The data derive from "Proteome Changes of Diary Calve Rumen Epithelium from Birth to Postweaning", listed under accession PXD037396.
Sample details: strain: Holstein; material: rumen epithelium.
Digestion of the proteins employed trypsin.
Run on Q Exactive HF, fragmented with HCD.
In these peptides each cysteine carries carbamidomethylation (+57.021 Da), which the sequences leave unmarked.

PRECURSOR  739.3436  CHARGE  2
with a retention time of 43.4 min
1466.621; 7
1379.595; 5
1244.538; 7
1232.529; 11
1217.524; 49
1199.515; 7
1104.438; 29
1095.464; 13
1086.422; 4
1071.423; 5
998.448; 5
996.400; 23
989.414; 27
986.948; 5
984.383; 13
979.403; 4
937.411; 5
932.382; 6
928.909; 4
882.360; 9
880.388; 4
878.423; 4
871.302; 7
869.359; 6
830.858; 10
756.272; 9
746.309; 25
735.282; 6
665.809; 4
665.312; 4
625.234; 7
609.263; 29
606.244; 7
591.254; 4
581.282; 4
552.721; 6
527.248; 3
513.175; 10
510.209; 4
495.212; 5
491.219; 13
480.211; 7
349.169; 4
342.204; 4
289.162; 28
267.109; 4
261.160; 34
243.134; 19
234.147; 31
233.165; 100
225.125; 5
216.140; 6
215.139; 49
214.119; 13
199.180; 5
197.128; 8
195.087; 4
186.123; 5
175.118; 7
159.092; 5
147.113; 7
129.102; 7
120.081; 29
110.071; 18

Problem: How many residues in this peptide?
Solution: 12 residues long.

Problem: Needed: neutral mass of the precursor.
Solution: The m/z less the proton mass (1.00728), all multiplied by 2, is 1476.673 Da.

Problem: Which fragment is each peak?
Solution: 110.071 (imm H); 120.081 (imm F); 129.102 (y1-H2O); 147.113 (y1); 159.092 (imm W); 233.165 (a2); 234.147 (y2); 261.160 (b2); 267.109 (int(HE)); 342.204 (int(ILD)); 349.169 (y3); 480.211 (y4); 495.212 (y8++); 510.209 (int(GWHE)); 513.175 (int(HEMD)); 552.721 (y9++); 609.263 (y5); 665.809 (y11++); 746.309 (y6); 932.382 (y7); 989.414 (y8); 1086.422 (y9-H2O); 1104.438 (y9); 1199.515 (y10-H2O); 1217.524 (y10); 1244.538 (b10)

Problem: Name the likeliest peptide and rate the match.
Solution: FILDGWHEMDSK
ID confidence: 99%

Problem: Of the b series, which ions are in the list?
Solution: b2 and b10.

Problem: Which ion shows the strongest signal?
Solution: m/z 233.165 represents a2, namely the first 2 residues (FI), charge 1+, minus CO.

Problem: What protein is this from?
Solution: Hydroxyacyl-coenzyme A dehydrogenase, mitochondrial (HADH, F1N338), residues 272 to 283; the same sequence is also encoded elsewhere (other genes: 1).